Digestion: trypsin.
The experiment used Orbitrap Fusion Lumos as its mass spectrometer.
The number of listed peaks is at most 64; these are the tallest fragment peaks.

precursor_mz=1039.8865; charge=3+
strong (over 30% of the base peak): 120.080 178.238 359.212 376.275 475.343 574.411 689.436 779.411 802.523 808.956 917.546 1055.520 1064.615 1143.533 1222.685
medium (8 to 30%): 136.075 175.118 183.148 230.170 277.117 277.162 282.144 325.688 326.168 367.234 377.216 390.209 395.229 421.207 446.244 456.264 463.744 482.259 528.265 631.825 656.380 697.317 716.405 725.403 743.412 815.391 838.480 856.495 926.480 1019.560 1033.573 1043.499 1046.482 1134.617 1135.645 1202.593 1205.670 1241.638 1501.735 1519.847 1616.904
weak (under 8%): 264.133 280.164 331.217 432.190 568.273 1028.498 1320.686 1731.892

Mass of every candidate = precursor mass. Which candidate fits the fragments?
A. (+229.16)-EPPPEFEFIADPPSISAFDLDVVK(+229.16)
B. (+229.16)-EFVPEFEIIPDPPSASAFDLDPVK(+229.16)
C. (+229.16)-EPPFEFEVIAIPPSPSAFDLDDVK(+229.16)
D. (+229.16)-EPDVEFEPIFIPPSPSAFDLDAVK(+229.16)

The answer is A. The b and y ions that match come to 19 for A, 3 for B, 4 for C and 4 for D.

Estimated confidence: 0.99
Marked peaks: 376.275: y1 +K(+229.16) | 475.343: y2 +V | 574.411: y3 +V | 689.436: y4 +D | 802.523: y5 +L | 917.546: y6 +D | 1064.615: y7 +F | 1135.645: y8 +A | 1222.685: y9 +S | 1519.847: y12 +PSI | 1616.904: y13 +P | 808.956: y13++ | 359.212: b1 +(+229.16)-E | 456.264: b2 +P | 779.411: b5 +PPE | 926.480: b6 +F | 1055.520: b7 +E | 1202.593: b8 +F | 1501.735: b11 +IAD | 331.217: a1 | 264.133: internal PPS-H2O | 277.117: internal EF | 282.144: internal PPS | 395.229: internal PPSI | 421.207: internal PPPE | 482.259: internal PPSIS | 568.273: internal PPPEF | 697.317: internal PPPEFE | 120.080: immonium F | 230.170: tag ion
Probable second peptide in the scan: (+229.16)-ESPLSLYNEELVSMNVQGNYEPIDATGFININSLR/4 at m/z 1039.77, with 175.118: y1 | 446.244: b2 | 656.380: b4 | 716.405: y6 | 743.412: b5 | 856.495: b6 | 1019.560: b7 | 1033.573: y9 | 1134.617: y10 | 1320.686: y12